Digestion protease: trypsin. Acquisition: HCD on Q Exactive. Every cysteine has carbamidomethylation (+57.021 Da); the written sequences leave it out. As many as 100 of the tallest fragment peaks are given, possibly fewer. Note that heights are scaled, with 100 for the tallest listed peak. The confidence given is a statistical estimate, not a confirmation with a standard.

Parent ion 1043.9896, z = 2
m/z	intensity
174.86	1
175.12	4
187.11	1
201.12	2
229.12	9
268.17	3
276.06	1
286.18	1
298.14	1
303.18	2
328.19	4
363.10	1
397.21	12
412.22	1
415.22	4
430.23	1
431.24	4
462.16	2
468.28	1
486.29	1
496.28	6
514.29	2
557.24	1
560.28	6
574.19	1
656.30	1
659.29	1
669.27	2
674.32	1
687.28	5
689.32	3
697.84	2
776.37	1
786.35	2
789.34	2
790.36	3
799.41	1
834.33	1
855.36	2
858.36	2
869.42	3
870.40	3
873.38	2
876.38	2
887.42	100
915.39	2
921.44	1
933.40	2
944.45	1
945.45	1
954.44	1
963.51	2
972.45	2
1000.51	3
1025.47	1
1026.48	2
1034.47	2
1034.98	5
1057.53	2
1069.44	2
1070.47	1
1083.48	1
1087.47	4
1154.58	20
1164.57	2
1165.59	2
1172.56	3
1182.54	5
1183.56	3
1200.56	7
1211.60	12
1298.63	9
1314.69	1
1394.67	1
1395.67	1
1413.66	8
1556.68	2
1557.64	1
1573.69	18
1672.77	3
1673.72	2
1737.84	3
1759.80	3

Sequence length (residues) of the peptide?
Peptide length = 19 residues.

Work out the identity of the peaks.
y1 +R (175.12) | y2 +Q (303.18) | y3 +Q (431.24) | y4 +E (560.28) | y5 +E (689.32) | y6 +T (790.36) | y7 +P (887.42) | y8 +I (1000.51) | y9 +G (1057.53) | y10 +P (1154.58) | y11 +G (1211.60) | y12 +S (1298.63) | y13 +D (1413.66) | y14 +C (1573.69) | y15 +V (1672.77) | y16 +S (1759.80) | b2 +VE (229.12) | b3 +V (328.19) | b4 +S (415.22) | b5 +V (514.29) | b6 +C (674.32) | b7 +D (789.34) | b8 +S (876.38) | b9 +G (933.40) | b11 +PG (1087.47) | b12 +I (1200.56) | y7-18 (869.42) | y7-17 (870.40) | y14-17 (1556.68) | b4-18 (397.21) | b5-18 (496.28) | b6-18 (656.30) | b8-18 (858.36) | b9-18 (915.39) | b12-18 (1182.54) | a2 (201.12) | a5 (486.29) | a12 (1172.56) | parent-18^2+ (1034.98) | internal-VS (187.11) | internal-PGI (268.17) | internal-CD (276.06) | internal-VSV (286.18) | internal-CDS (363.10) | internal-SVCD (462.16)

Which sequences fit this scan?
{"VEVSVCDSGPGIPTEEQQR": "near certain"}

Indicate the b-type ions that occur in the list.
b2, b3, b4, b5, b6, b7, b8, b9, b11 and b12.

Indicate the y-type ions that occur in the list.
y1, y2, y3, y4, y5, y6, y7, y8, y9, y10, y11, y12, y13, y14, y15 and y16.

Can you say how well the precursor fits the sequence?
A theoretical m/z of 1043.9891 puts the error at +0.5 ppm.

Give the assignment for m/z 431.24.
At m/z 431.24 the ion is y3, which denotes the last 3 residues (QQR), charge 1+.